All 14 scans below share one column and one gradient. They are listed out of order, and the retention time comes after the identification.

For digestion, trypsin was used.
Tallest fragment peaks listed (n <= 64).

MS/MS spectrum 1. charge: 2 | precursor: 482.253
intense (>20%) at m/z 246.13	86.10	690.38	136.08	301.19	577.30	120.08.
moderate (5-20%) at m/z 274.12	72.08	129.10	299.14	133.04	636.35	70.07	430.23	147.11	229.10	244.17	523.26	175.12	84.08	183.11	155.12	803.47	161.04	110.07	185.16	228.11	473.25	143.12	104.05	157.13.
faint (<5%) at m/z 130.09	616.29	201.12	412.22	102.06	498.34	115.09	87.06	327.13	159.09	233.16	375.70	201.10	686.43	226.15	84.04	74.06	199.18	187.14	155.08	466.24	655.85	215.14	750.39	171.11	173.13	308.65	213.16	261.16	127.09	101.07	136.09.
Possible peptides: {"C(+57.02)IIFEGPK": "99%"}
Ion assignments: 70.07 P immonium, 84.04 E-H2O immonium, 84.08 K-NH3 immonium, 86.10 L/I immonium, 102.06 E immonium, 120.08 F immonium, 127.09 internal-GP-CO, 129.10 y1-H2O, 130.09 y1-NH3, 133.04 a1, 147.11 y1, 155.08 internal-GP, 226.15 y2-H2O, 233.16 internal-IF-CO, 244.17 y2, 246.13 a2, 261.16 internal-IF, 274.12 b2, 301.19 y3, 412.22 y4-H2O, 430.23 y4, 473.25 prec-H2O(2+), 577.30 y5, 690.38 y6, 803.47 y7
tR = 37.7 min

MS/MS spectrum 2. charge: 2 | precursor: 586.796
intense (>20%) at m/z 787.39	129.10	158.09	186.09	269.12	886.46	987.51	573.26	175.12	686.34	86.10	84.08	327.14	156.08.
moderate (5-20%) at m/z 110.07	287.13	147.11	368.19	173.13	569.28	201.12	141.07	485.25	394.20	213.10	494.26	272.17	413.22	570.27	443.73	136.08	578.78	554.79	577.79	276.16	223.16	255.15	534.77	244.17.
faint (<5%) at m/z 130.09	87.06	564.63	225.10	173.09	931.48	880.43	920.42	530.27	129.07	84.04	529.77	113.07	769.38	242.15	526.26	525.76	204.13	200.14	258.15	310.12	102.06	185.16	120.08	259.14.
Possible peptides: {"NATVTIC(+57.02)HTR": "99%"}
Ion assignments: 86.10 L/I immonium, 87.06 a1, 110.07 H immonium, 158.09 a2, 173.09 internal-AT, 173.13 internal-TV-CO, 175.12 y1, 186.09 b2, 201.12 internal-TV, 259.14 a3, 269.12 b3-H2O, 276.16 y2, 287.13 b3, 368.19 b4-H2O, 394.20 y6(2+), 413.22 y3, 443.73 y7(2+), 485.25 y8-H2O(2+), 494.26 y8(2+), 529.77 y9(2+), 530.27 y9(2+) isotope, 573.26 y4, 577.79 prec-H2O(2+), 686.34 y5, 769.38 y6-H2O, 787.39 y6, 886.46 y7, 987.51 y8
tR = 15.7 min

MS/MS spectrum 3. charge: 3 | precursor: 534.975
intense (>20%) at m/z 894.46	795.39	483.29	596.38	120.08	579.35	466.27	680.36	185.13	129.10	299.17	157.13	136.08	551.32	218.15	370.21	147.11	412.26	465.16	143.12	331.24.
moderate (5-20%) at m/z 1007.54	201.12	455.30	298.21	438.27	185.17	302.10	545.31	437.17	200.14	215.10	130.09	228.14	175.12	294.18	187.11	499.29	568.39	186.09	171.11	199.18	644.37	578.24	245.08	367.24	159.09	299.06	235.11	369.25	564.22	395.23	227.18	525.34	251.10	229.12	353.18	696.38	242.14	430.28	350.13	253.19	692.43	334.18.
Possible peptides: {"IAIANILVDEGYIAK": "99%"}
Ion assignments: 129.10 y1-H2O, 130.09 y1-NH3, 136.08 Y immonium, 147.11 y1, 157.13 a2, 185.13 b2, 186.09 internal-AN, 187.11 internal-VD-CO, 199.18 internal-IL-CO, 200.14 y2-H2O, 201.12 y2-NH3, 215.10 internal-VD, 218.15 y2, 227.18 internal-IL, 228.14 internal-NI, 245.08 internal-DE, 298.21 b3, 299.17 internal-IAN, 302.10 internal-DEG, 331.24 y3, 334.18 internal-GYI, 350.13 internal-EGY, 369.25 b4, 370.21 internal-AIAN, 412.26 internal-IANI, 455.30 a5, 465.16 internal-DEGY, 466.27 b5-NH3, 483.29 b5, 551.32 y5, 568.39 a6, 579.35 b6-NH3, 596.38 b6, 680.36 y6, 692.43 b7-NH3, 795.39 y7, 894.46 y8, 1007.54 y9
tR = 55.0 min

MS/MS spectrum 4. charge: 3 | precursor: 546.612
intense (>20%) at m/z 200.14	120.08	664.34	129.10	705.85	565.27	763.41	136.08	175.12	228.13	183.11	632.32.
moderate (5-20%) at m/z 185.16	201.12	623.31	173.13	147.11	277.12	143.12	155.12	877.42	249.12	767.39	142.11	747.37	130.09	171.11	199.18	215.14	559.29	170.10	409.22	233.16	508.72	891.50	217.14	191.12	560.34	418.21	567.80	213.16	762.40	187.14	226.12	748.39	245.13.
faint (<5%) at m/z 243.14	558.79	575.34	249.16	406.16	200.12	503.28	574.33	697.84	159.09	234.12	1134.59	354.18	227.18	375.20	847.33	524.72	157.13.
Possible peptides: {"NLFEENKVVFNER": "99%"}
Ion assignments: 120.08 F immonium, 175.12 y1, 200.14 a2, 228.13 b2, 249.12 internal-FE-CO, 277.12 internal-FE, 375.20 b3, 406.16 internal-FEE, 418.21 y3, 503.28 y8(2+), 558.79 y9-H2O(2+), 565.27 y4, 567.80 y9(2+), 623.31 y10-H2O(2+), 632.32 y10(2+), 664.34 y5, 705.85 y11(2+), 762.40 y12(2+), 763.41 y6, 891.50 y7, 1134.59 y9
tR = 41.1 min

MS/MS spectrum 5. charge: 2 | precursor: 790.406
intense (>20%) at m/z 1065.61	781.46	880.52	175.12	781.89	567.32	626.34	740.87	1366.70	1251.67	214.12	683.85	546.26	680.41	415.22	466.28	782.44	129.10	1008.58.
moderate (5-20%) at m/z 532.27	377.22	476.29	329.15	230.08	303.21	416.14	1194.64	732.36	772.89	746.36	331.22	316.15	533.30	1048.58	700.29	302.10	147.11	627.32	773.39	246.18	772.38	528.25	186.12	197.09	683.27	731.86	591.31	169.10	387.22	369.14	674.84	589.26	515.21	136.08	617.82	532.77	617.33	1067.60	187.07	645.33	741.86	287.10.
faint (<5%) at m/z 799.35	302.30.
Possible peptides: {"VNDGEGQVTLTYKR": "99%"}
Ion assignments: 136.08 Y immonium, 175.12 y1, 186.12 a2, 187.07 internal-GE, 197.09 b2-NH3, 214.12 b2, 230.08 internal-ND, 287.10 internal-NDG, 302.10 internal-DGE, 303.21 y2, 329.15 b3, 369.14 b4-NH3, 416.14 internal-NDGE, 466.28 y3, 515.21 b5, 533.30 y9(2+), 567.32 y4, 617.33 y11-H2O(2+), 617.82 y11-NH3(2+), 626.34 y11(2+), 674.84 y12-H2O(2+), 680.41 y5, 683.27 b7-NH3, 683.85 y12(2+), 700.29 b7, 731.86 y13-H2O(2+), 732.36 y13-NH3(2+), 740.87 y13(2+), 781.46 y6, 781.89 prec-NH3(2+), 799.35 b8, 880.52 y7, 1008.58 y8, 1048.58 y9-NH3, 1065.61 y9, 1194.64 y10, 1251.67 y11, 1366.70 y12
tR = 26.0 min

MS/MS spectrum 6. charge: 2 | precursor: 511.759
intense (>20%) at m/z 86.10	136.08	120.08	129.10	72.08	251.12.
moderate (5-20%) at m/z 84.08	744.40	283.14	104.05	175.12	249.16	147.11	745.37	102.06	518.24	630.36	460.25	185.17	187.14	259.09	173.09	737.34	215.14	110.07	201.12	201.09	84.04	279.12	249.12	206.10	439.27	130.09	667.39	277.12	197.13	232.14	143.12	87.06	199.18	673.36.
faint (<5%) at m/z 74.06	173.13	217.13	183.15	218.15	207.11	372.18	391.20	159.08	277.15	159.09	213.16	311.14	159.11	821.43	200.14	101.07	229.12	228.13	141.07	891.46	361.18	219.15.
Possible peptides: {"MFNGLVEGR": "99%"}
Ion assignments: 72.08 V immonium, 84.04 E-H2O immonium, 86.10 L/I immonium, 87.06 N immonium, 102.06 E immonium, 104.05 M immonium, 120.08 F immonium, 175.12 y1, 185.17 internal-LV-CO, 201.12 internal-VE-CO, 213.16 internal-LV, 229.12 internal-VE, 232.14 y2, 251.12 a2, 279.12 b2, 361.18 y3, 460.25 y4, 630.36 y6, 744.40 y7, 891.46 y8
tR = 39.9 min

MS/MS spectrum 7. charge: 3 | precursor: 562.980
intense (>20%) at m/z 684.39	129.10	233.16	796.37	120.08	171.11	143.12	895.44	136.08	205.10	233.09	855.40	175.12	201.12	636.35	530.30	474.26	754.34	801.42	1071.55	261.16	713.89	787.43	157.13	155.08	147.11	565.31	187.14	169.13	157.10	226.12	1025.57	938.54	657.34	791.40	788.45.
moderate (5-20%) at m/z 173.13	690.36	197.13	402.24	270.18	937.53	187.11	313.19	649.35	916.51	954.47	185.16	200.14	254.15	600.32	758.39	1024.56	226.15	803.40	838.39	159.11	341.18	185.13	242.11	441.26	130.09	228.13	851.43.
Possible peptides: {"IFINKGNVDGVQINR": "99%"}
Ion assignments: 120.08 F immonium, 175.12 y1, 233.16 a2, 261.16 b2, 402.24 y3, 530.30 y4, 600.32 y11(2+), 657.34 y12(2+), 713.89 y13(2+), 787.43 y14(2+), 801.42 y7, 1071.55 y10
tR = 35.4 min

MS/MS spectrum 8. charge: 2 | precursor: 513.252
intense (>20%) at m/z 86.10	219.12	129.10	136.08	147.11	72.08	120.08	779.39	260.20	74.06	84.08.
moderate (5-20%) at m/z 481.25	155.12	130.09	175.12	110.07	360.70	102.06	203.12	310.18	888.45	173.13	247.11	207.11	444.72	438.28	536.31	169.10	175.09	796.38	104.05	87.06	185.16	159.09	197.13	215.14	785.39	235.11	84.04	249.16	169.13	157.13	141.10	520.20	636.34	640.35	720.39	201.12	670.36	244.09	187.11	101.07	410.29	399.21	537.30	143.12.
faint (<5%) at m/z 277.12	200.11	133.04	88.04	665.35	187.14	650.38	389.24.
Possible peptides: {"M(+15.99)VNEFEIK": "99%"}
Ion assignments: 72.08 V immonium, 84.04 E-H2O immonium, 84.08 K-NH3 immonium, 86.10 L/I immonium, 87.06 N immonium, 102.06 E immonium, 104.05 M immonium, 120.08 F immonium, 129.10 y1-H2O, 130.09 y1-NH3, 147.11 y1, 219.12 a2, 244.09 internal-NE, 247.11 b2, 260.20 y2, 277.12 internal-EF, 389.24 y3, 481.25 prec-CH4SO(2+), 520.20 internal-NEFE, 536.31 y4, 665.35 y5, 779.39 y6
tR = 32.8 min

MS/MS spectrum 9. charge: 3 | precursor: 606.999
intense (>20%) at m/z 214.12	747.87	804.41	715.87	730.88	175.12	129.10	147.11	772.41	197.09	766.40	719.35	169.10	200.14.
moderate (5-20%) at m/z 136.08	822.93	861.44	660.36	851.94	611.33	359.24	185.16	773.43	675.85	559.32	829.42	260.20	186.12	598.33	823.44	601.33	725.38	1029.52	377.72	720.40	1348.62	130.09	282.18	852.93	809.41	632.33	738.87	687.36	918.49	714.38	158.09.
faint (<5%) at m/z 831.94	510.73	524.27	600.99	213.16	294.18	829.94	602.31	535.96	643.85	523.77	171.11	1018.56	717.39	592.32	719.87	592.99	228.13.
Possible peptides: {"VNRIDRYELTAEALR": "99%"}
Ion assignments: 136.08 Y immonium, 158.09 y1-NH3, 175.12 y1, 186.12 a2, 197.09 b2-NH3, 214.12 b2, 359.24 y3, 377.72 b6(2+), 523.77 b8(2+), 524.27 y9-H2O(2+), 535.96 y13(3+), 559.32 y5, 598.33 b5, 600.99 prec-H2O(3+), 601.33 prec-NH3(3+), 611.33 y10(2+), 660.36 y6, 725.38 y12(2+), 730.88 b12(2+), 766.40 b13(2+), 822.93 b14(2+), 851.94 y14-NH3(2+), 1029.52 b8-NH3
tR = 35.6 min

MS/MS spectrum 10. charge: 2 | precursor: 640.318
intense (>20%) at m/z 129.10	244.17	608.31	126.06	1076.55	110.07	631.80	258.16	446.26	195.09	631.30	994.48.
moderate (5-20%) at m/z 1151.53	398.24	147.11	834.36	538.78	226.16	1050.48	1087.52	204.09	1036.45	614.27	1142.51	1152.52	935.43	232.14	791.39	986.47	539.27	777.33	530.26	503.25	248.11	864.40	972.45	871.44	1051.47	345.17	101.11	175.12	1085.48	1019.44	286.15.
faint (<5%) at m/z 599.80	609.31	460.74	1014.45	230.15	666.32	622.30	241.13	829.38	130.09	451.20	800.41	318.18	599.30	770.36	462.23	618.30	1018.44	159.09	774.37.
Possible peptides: {"KTDAGM(+15.99)VDTTPK": "90%"}
Ion assignments: 101.11 a1, 129.10 y1-H2O, 130.09 y1-NH3, 147.11 y1, 226.16 y2-H2O, 230.15 b2, 244.17 y2, 345.17 b3, 446.26 y4, 608.31 prec-CH4SO(2+), 631.30 prec-H2O(2+), 631.80 prec-NH3(2+), 770.36 b8-CH4SO, 800.41 y8-CH4SO, 834.36 b8, 864.40 y8, 935.43 b9, 1018.44 b10-H2O, 1019.44 b10-NH3, 1036.45 b10, 1050.48 y10, 1087.52 y11-CH4SO, 1151.53 y11
tR = 11.8 min

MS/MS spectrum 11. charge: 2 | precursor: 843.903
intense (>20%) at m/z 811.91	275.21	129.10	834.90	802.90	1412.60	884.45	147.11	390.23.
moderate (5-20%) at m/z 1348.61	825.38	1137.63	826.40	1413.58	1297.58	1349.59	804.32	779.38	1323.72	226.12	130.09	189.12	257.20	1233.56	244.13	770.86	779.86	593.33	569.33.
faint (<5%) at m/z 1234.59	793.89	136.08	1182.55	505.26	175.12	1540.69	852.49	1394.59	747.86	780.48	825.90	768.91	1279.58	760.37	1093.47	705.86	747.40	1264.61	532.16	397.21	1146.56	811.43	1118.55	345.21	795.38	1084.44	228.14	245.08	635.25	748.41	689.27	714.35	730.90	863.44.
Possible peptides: {"EM(+15.99)GTDYRVTIDDKK": "99%"}
Ion assignments: 129.10 y1-H2O, 130.09 y1-NH3, 136.08 Y immonium, 147.11 y1, 257.20 y2-H2O, 275.21 y2, 390.23 y3, 505.26 y4, 705.86 y12(2+), 770.86 b13(2+), 779.38 y13(2+), 811.91 prec-CH4SO(2+), 834.90 prec-H2O(2+), 1118.55 b10-CH4SO, 1137.63 y9, 1182.55 b10, 1279.58 b11-H2O, 1297.58 b11, 1348.61 b12-CH4SO, 1394.59 b12-H2O, 1412.60 b12, 1540.69 b13
tR = 21.7 min

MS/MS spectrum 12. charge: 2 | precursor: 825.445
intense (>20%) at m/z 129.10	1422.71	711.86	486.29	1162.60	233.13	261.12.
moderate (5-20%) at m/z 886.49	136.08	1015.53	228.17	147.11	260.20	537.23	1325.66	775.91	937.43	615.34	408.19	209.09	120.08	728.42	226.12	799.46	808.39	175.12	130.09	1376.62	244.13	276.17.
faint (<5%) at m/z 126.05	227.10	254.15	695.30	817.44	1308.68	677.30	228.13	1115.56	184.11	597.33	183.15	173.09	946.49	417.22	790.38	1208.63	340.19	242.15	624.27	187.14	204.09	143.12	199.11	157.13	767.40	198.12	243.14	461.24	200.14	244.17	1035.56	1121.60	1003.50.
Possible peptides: {"VKPYFESAIEPELK": "99%"}
Ion assignments: 120.08 F immonium, 129.10 y1-H2O, 130.09 y1-NH3, 136.08 Y immonium, 147.11 y1, 199.11 internal-EP-CO, 209.09 internal-EP-H2O, 227.10 internal-EP, 228.17 b2, 233.13 internal-PY-CO, 260.20 y2, 261.12 internal-PY, 340.19 internal-IEP, 408.19 internal-PYF, 417.22 b7-H2O(2+), 486.29 y4, 537.23 internal-PYFE, 597.33 y5-H2O, 615.34 y5, 624.27 internal-PYFES, 695.30 internal-PYFESA, 711.86 y12(2+), 728.42 y6, 767.40 y13-NH3(2+), 775.91 y13(2+), 799.46 y7, 886.49 y8, 1015.53 y9, 1035.56 b9, 1162.60 y10, 1325.66 y11, 1422.71 y12
tR = 43.4 min

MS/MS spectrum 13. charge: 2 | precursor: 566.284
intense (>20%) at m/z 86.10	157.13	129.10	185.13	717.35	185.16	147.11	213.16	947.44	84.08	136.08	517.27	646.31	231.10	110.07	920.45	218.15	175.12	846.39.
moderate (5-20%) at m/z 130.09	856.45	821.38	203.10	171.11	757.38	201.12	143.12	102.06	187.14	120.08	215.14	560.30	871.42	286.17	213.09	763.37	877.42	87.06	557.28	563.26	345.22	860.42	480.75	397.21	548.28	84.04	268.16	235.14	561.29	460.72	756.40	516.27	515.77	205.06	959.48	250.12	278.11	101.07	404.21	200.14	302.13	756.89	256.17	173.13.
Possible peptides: {"ALTEAEGDVAR": "99%"}
Ion assignments: 84.04 E-H2O immonium, 86.10 L/I immonium, 102.06 E immonium, 157.13 a2, 175.12 y1, 185.13 b2, 268.16 b3-H2O, 286.17 b3, 302.13 internal-TEA, 345.22 y3, 397.21 b4-H2O, 517.27 y5, 557.28 prec-H2O(2+), 646.31 y6, 717.35 y7, 846.39 y8, 947.44 y9
tR = 23.9 min

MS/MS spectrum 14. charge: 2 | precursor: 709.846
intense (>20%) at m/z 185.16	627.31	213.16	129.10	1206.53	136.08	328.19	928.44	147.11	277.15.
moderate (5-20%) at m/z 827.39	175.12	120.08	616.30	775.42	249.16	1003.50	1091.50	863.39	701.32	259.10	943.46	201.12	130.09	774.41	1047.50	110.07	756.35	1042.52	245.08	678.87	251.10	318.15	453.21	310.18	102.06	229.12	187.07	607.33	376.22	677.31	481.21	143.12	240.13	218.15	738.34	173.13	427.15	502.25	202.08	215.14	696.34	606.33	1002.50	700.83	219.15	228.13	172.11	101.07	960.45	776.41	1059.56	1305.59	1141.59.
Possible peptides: {"IVDYTAEPGYYK": "99%"}
Ion assignments: 102.06 E immonium, 129.10 y1-H2O, 130.09 y1-NH3, 136.08 Y immonium, 147.11 y1, 185.16 a2, 213.16 b2, 310.18 y2, 318.15 internal-PGY, 328.19 b3, 481.21 internal-PGYY, 627.31 y5, 700.83 prec-H2O(2+), 738.34 y6-H2O, 756.35 y6, 827.39 y7, 928.44 y8, 1091.50 y9, 1206.53 y10, 1305.59 y11
tR = 36.1 min